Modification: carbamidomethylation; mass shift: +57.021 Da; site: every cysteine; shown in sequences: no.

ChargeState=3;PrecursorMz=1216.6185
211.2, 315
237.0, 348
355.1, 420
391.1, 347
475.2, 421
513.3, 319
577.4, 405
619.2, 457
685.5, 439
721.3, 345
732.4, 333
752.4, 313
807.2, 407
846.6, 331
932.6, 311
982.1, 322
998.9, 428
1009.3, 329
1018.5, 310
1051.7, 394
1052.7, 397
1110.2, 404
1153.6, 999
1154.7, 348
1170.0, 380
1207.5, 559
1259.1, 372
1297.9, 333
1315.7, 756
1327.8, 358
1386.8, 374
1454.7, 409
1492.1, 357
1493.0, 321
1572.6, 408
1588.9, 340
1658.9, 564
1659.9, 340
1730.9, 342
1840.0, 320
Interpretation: unassigned

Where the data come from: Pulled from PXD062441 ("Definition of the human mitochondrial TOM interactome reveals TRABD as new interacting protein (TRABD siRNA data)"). The sample was sourced from Homo sapiens. The sample: strain: HEK293 Flp-In T-REx; material: whole cell lysate; medium: SILAC DMEM high glucose with 10% dialyzed FBS; time: 72 h after siRNA transfection; silac mix: TRABD siRNA versus non-targeting siRNA. Protease for the digest: trypsin. Instrument: Orbitrap Ascend, HCD. Expect fragment mass errors of up to 0.5 m/z.